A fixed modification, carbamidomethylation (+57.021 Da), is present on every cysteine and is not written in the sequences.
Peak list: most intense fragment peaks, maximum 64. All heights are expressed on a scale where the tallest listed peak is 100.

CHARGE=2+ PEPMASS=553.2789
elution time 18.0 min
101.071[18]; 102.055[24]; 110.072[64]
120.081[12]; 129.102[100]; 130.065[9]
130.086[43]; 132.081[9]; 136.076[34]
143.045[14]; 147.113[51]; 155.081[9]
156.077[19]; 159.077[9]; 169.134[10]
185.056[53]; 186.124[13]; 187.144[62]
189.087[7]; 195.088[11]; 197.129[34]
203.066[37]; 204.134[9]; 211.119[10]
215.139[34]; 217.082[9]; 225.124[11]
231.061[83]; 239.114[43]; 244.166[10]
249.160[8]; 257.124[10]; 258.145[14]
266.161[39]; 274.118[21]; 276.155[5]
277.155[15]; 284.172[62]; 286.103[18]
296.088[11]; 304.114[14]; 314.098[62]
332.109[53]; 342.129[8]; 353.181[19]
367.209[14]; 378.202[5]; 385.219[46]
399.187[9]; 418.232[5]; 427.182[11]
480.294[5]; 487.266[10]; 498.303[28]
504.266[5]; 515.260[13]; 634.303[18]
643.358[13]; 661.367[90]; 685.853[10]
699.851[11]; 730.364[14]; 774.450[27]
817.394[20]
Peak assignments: 147.113: y1, 284.172: y2, 385.219: y3, 498.303: y4, 661.367: y5, 774.450: y6, 231.061: b2, 332.109: b3, 129.102: y1-H2O, 130.086: y1-NH3, 266.161: y2-H2O, 367.209: y3-H2O, 480.294: y4-H2O, 643.358: y5-H2O, 314.098: b3-H2O, 427.182: b4-H2O, 203.066: a2, 304.114: a3, 187.144: internal TI-CO, 189.087: internal DT-CO, 197.129: internal TI-H2O, 211.119: internal TH-CO, 215.139: internal TI, 217.082: internal DT, 239.114: internal TH, 249.160: internal IY-CO, 277.155: internal IY, 378.202: internal TIY, 515.260: internal YLTH, 110.072: imm. H, 136.076: imm. Y
Top candidate: DDTIYLTHK
How sure: high, 99%
Calculated mass: 1104.5451 Da; Precursor error: -1.7 ppm; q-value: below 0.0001; From protein: Mucin-2 (Muc2, Q80Z19); Location: 97-105; Taxon: Mus musculus

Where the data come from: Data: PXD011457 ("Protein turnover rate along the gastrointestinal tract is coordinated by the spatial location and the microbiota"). The sample comes from Mus musculus. Sample conditions: fraction: SAX fraction pH 3. Digested with trypsin. Fragmentation was done with HCD.